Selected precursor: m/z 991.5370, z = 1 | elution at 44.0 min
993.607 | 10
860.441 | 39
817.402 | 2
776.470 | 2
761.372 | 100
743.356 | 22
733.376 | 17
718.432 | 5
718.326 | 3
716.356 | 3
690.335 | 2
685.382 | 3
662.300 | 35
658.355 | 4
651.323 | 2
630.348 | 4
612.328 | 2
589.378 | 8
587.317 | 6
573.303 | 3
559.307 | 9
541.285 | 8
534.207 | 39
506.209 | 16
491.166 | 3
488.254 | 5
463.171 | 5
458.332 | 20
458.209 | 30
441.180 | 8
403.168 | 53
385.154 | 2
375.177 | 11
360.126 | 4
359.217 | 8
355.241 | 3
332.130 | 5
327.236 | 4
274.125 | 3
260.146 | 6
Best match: AMAEMKVVL (confident, 99%)
Modifications: none | Precursor mass error: +5.6 ppm | Intensity explained: 78% | Bonds covered: 6 of 8 | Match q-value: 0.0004 | Observed mass: 990.530 Da
Fragment annotation:
260.146 internal-MK
274.125 b(3)
327.236 internal-KVV
332.130 internal-MAE
359.217 internal-MKV
375.177 a(4)
385.154 b(4)-H2O
403.168 b(4)
458.332 y(4)
463.171 internal-MAEM
488.254 internal-EMKV
506.209 a(5)
534.207 b(5)
589.378 y(5)
662.300 b(6)
718.432 y(6)
733.376 a(7)
743.356 b(7)-H2O
761.372 b(7)
860.441 b(8)

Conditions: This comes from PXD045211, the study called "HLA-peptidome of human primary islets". Sampled organism(s): Homo sapiens. Sample conditions: material: pancreatic islets; clinical group: non-diabetic donor; treatment: none (untreated); extract: HLA class I-bound peptides (W6/32 immunoprecipitation). Proteolytic digestion was not part of the sample preparation. Run on timsTOF SCP.